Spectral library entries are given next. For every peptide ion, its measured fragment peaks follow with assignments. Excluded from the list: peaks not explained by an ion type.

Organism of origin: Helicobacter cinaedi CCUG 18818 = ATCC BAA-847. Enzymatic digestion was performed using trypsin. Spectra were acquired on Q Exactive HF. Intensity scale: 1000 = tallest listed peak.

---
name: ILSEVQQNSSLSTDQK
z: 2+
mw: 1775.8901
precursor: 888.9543
mz: [189.0876,199.1806,201.1236,217.0821,227.1754,228.1351,257.1612,258.1447,275.1715,296.1962,312.1565,314.2080,316.1512,330.1670,390.1991,425.2405,429.2346,443.2497,491.2477,578.2789,609.2899,691.3602,778.3934,865.4260,962.4413,979.4676,1089.5105,1090.5024,1107.5288,1217.5708,1218.5626,1235.5813,1334.6543,1550.7278]
ab: [187,963,159,754,789,180,235,360,491,171,235,283,522,255,326,359,426,309,465,1000,164,333,447,544,159,923,141,550,534,187,712,481,373,271]
ion: ["int ST","a2","int LS","int SE","b2","int VQ","y2-H2O","y2-NH3","y2","b3-H2O","int LSE-H2O","b3","int SEV","int LSE","y3","b4-H2O","int LSEV","b4","y4","y5","y11-H2O²⁺","y6","y7","y8","y9-NH3","y9","y10-H2O","y10-NH3","y10","y11-H2O","y11-NH3","y11","y12","y14"]
Chance of being right: 0.99

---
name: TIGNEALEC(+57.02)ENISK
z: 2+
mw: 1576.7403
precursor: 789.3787
mz: [129.1025,143.1180,147.1127,171.1128,172.0712,187.1442,215.1390,234.1448,244.0924,272.1604,301.1141,347.2301,369.1760,372.1485,404.1233,461.2741,498.2186,533.1636,569.2604,590.3134,750.3453,861.3823,879.3875,992.4714,1063.5092,1192.5532,1306.5900,1363.6166]
ab: [78,91,56,49,75,1000,179,141,67,41,109,56,39,40,70,87,46,36,39,44,214,66,267,270,275,68,42,302]
ion: ["y1-H2O","int IG-CO","y1","int IG","int GN","a2","b2","y2","int NE","b3","int GNE","y3","b4-NH3","int GNEA","int C(+57.02)EN","y4","b5-NH3","int EC(+57.02)EN","b6-NH3","y5","y6","y7-H2O","y7","y8","y9","y10","y11","y12"]
Chance of being right: 0.99

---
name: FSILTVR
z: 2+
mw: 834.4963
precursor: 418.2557
mz: [120.0810,158.0926,173.1284,175.1189,201.1232,207.1126,217.0968,235.1071,257.1605,274.1885,358.2095,375.2347,470.3072,488.3193,601.4033,670.4297,688.4355]
ab: [1000,44,125,239,247,272,69,125,75,39,67,256,58,745,443,53,514]
ion: ["immonium F","y1-NH3","int SI-CO","y1","int SI","a2","b2-H2O","b2","y2-NH3","y2","y3-NH3","y3","y4-H2O","y4","y5","y6-H2O","y6"]
Chance of being right: 0.99

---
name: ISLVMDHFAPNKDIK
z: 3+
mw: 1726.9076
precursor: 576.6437
mz: [110.0716,120.0811,129.1024,130.0863,147.1128,173.1284,201.1234,260.1969,296.1965,300.1919,375.2234,384.1313,455.2227,535.2930,568.3070,658.3276,707.8617,714.4152,764.4033,785.4525,807.9188,932.5201,1069.5796]
ab: [302,262,586,277,565,1000,922,855,230,229,216,208,304,307,281,257,257,773,186,541,448,428,228]
ion: ["immonium H","immonium F","y1-H2O","y1-NH3","y1","a2","b2","y2","b3-H2O","int SLV","y3","int MDH","int PNKD","y9²⁺","int PNKDI","y11²⁺","y12²⁺","y6","y13²⁺","y7","y14²⁺","y8","y9"]
Chance of being right: 0.99

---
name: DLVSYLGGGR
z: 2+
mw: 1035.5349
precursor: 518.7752
mz: [136.0757,158.0925,159.1129,175.1190,187.1076,201.1232,223.1077,229.1181,251.1021,272.1354,289.1626,328.1874,329.1562,346.1828,397.2081,442.2408,459.2669,622.3298,709.3629,790.4177,808.4294]
ab: [79,48,27,111,55,922,32,529,36,31,57,62,64,290,57,38,251,262,1000,26,407]
ion: ["immonium Y","y1-NH3","int VS-CO","y1","int VS","a2","int SY-CO","b2","int SY","y3-NH3","y3","b3","y4-NH3","y4","b4-H2O","y5-NH3","y5","y6","y7","y8-H2O","y8"]
Chance of being right: 0.99